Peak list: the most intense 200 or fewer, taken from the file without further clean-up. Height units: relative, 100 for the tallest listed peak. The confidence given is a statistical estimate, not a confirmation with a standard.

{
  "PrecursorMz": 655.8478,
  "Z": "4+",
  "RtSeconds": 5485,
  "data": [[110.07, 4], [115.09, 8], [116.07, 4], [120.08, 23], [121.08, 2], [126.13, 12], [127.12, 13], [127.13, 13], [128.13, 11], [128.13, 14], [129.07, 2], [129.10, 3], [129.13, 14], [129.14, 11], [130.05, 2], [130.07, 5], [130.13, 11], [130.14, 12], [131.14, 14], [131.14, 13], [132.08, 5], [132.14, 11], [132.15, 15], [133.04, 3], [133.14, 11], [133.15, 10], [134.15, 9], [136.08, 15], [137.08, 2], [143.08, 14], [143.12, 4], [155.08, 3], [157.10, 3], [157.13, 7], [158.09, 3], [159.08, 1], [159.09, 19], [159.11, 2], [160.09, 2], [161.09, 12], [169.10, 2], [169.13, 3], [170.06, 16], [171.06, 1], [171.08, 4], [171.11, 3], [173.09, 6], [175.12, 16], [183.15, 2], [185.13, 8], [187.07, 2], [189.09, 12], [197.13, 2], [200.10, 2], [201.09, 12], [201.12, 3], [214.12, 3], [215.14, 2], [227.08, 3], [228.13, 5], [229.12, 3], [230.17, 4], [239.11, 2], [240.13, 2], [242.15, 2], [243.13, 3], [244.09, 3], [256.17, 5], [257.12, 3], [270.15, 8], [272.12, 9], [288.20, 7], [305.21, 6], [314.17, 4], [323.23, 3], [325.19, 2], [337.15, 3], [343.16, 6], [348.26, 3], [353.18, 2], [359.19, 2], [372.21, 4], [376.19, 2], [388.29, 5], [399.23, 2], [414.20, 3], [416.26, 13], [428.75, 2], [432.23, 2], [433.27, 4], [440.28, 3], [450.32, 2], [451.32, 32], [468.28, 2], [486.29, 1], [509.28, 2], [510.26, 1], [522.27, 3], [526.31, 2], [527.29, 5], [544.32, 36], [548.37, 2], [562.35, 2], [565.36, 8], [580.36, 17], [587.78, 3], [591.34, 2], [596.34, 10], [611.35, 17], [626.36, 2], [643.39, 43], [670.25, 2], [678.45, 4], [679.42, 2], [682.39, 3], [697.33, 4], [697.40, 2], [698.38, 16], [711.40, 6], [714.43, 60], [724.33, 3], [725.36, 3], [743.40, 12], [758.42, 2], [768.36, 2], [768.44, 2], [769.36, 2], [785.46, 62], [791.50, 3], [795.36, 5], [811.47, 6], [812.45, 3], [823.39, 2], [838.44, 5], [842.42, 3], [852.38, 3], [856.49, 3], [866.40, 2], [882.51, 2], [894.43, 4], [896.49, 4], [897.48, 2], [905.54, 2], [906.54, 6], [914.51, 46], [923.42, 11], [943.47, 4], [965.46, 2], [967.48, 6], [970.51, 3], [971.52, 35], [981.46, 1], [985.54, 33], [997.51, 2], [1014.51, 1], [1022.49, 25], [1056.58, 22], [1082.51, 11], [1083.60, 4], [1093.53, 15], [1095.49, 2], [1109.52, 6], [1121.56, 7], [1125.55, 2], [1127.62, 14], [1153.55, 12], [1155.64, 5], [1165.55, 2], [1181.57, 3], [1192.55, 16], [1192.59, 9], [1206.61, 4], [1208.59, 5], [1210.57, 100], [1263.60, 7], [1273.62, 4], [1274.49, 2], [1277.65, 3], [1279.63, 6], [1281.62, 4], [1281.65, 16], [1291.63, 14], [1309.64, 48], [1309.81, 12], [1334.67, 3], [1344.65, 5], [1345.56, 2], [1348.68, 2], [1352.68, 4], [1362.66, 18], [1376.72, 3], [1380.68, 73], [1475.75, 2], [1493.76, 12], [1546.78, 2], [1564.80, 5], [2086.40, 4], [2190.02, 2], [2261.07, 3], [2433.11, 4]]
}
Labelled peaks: immonium H at 110.07 | internal AA-CO at 115.09 | tag reporter at 126.13 | tag reporter at 127.12 | tag reporter at 127.13 | tag reporter at 128.13 | tag reporter at 128.13 | internal AG at 129.07 | internal GV-CO at 129.10 | tag reporter at 129.13 | tag reporter at 129.14 | tag reporter at 130.13 | tag reporter at 130.14 | tag reporter at 131.14 | tag reporter at 131.14 | tag reporter at 132.14 | tag reporter at 132.15 | tag reporter at 133.14 | tag reporter at 133.15 | tag reporter at 134.15 | internal AA at 143.08 | internal VA-CO at 143.12 | internal GV at 157.10 | internal AI-CO at 157.13 | y1-NH3 at 158.09 | internal DA-CO at 159.08 | a2 at 161.09 | b2-H2O at 171.08 | internal VA at 171.11 | internal AE-CO at 173.09 | y1 at 175.12 | internal AI at 185.13 | internal DA at 187.07 | b2 at 189.09 | internal AQ at 200.10 | internal AE at 201.09 | internal AAA at 214.12 | internal LE-CO at 215.14 | internal VQ at 228.13 | internal TH at 239.11 | internal QL at 242.15 | internal LE at 243.13 | internal DAG at 244.09 | internal AIA at 256.17 | internal QQ at 257.12 | b3-H2O at 270.15 | internal AAE at 272.12 | y2 at 288.20 | internal DAGV at 343.16 | b4 at 359.19 | y3-NH3 at 399.23 | y3 at 416.26 | y4-H2O at 526.31 | y4-NH3 at 527.29 | y4 at 544.32 | y5-NH3 at 626.36 | y5 at 643.39 | y6-NH3 at 697.40 | y6 at 714.43 | b7 at 725.36 | y7-NH3 at 768.44 | y7 at 785.46 | b8 at 838.44 | y8-H2O at 896.49 | y8-NH3 at 897.48 | y8 at 914.51 | b9 at 967.48 | y9 at 985.54 | y10 at 1056.58 | b10 at 1082.51 | a11 at 1125.55 | y11 at 1127.62 | b11 at 1153.55 | b12-H2O at 1192.55 | b12 at 1210.57 | a13 at 1281.65 | b13-H2O at 1291.63 | b13 at 1309.64 | a14 at 1352.68 | b14-H2O at 1362.66 | b14 at 1380.68 | b15-H2O at 1475.75 | b15 at 1493.76 | b16-H2O at 1546.78 | b16 at 1564.80
Candidate sequences:
1. TSVAQTHLEDAGVAIAAAEAAVQQLR (prob. 0.99)
Modifications: none
Molecular formula: C111H186N34O39
Theoretical neutral mass: 2619.3616 Da
Precursor mass error: +0.2 ppm
Protein's organism: Rattus norvegicus
Order not shown by the fragments: T1-S2, V3-A4, Q5-H7

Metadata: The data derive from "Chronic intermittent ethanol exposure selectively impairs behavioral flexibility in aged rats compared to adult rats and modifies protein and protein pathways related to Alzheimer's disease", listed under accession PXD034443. Sampled organism(s): Rattus norvegicus. The sample: material: hippocampus; time: young adult (8 weeks old at start); tmt mix: ethanol gavage and water gavage rats; fraction: 17. Peptides were produced with trypsin as the protease. Data were collected on Q Exactive HF.